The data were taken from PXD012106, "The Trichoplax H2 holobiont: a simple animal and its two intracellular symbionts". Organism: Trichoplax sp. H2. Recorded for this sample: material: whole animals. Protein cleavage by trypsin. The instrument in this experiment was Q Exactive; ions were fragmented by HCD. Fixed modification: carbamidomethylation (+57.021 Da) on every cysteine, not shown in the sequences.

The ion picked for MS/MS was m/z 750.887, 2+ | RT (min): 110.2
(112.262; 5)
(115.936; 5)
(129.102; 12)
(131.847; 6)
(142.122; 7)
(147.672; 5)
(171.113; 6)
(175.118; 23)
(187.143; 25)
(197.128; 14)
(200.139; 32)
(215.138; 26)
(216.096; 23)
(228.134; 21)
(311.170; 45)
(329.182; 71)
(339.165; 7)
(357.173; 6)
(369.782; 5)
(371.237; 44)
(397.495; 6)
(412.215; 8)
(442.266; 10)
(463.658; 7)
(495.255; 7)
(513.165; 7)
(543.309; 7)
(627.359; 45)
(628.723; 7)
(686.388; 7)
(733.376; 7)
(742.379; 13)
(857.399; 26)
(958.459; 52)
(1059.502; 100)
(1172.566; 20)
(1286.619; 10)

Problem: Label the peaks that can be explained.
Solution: y1 = 175.12 | y3 = 371.24 | y6 = 627.36 | y7 = 742.38 | y8 = 857.40 | y9 = 958.46 | y10 = 1059.50 | y12 = 1286.62 | b2 = 215.14 | b3 = 329.18 | b4 = 442.27 | b5 = 543.31 | b2-H2O = 197.13 | b3-H2O = 311.17 | a2 = 187.14 | NL-CO internal = 200.14 | TN internal = 216.10 | NL internal = 228.13

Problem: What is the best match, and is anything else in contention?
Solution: ITNLTTDDGAQPVR
Chance of being right: 0.99

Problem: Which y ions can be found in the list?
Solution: y1, y3, y6, y7, y8, y9, y10 and y12.

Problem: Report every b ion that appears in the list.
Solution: b2, b3, b4 and b5.

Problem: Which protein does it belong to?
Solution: EF-hand domain-containing protein (TRIADDRAFT_53313, B3RNW2, Trichoplax adhaerens), residues 264 to 277.